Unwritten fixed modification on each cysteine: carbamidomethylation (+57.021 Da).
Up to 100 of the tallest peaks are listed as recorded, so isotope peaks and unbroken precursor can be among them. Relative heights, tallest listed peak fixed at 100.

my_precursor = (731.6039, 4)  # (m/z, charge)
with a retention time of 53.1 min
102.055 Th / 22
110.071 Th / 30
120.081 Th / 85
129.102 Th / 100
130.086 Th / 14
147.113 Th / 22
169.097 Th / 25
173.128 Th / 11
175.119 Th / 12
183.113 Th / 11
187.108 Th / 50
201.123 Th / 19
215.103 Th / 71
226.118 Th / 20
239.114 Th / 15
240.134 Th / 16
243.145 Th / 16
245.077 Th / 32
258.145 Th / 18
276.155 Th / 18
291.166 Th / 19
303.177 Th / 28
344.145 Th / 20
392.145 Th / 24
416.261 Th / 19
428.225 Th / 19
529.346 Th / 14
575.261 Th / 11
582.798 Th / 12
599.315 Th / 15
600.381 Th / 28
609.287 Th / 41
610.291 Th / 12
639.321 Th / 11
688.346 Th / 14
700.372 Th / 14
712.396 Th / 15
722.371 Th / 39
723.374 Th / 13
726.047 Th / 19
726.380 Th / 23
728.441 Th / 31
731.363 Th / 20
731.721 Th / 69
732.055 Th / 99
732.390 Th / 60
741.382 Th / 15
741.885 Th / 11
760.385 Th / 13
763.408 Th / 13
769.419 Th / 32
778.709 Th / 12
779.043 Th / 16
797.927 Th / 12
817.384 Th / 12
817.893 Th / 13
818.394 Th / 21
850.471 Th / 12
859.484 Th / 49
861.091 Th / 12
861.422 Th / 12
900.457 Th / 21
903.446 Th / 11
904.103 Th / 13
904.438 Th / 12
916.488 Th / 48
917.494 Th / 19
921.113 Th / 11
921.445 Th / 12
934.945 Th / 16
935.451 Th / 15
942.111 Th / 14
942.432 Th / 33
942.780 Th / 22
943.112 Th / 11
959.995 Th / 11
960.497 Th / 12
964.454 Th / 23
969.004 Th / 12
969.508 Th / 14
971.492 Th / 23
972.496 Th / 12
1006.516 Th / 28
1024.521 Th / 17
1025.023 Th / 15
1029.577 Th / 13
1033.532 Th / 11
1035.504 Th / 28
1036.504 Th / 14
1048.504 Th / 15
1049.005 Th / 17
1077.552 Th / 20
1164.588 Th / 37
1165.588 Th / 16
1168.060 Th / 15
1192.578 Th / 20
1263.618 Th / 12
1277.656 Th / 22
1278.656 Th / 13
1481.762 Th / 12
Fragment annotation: 147.113 y1, 291.166 y3, 428.225 y4, 575.261 y5, 688.346 y6, 817.384 y7, 964.454 y8, 639.321 y11^2, 760.385 y13^2, 817.893 y14^2, 934.945 y16^2, 1048.504 y18^2, 778.709 y20^3, 942.111 y24^3, 215.103 b2, 344.145 b3, 942.432 b8, 129.102 y1-H2O, 130.086 y1-NH3, 900.457 y8-CH4SO, 971.492 y9-CH4SO, 187.108 a2, 392.145 internal DEF, 102.055 imm. E, 110.071 imm. H, 120.081 imm. F, 779.043 y20^3 13C, 818.394 y14^2 13C, 935.451 y16^2 13C, 972.496 y9-CH4SO 13C, 1049.005 y18^2 13C
Possible peptides: {"VDEFVTHNLSFDEINKAFELM(+15.99)HSGK": "high"}
Chemical formula: C130H195N33O42S
Backbone bonds with an ion: 17 of 24
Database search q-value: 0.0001
Protein's organism: Homo sapiens
Neutral mass: 2922.386 Da
Order not shown by the fragments: F4-V5, T6-H7, S10-F11, E13-I14, N15-A17, S23-G24
Likely also present: ISADAM(+15.99)MQALLGAR, charge 2, m/z 732.37; its peaks: 175.119 y1, 201.123 b2, 303.177 y3, 416.261 y4, 529.346 y5, 600.381 y6, 728.441 y7, 859.484 y8, 1006.516 y9, 1077.552 y10, 1192.578 y11, 1263.618 y12

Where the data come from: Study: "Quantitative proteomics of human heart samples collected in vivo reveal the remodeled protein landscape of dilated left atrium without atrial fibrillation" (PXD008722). Species: Homo sapiens. Cleavage enzyme: trypsin. Run on Q Exactive, fragmented with HCD.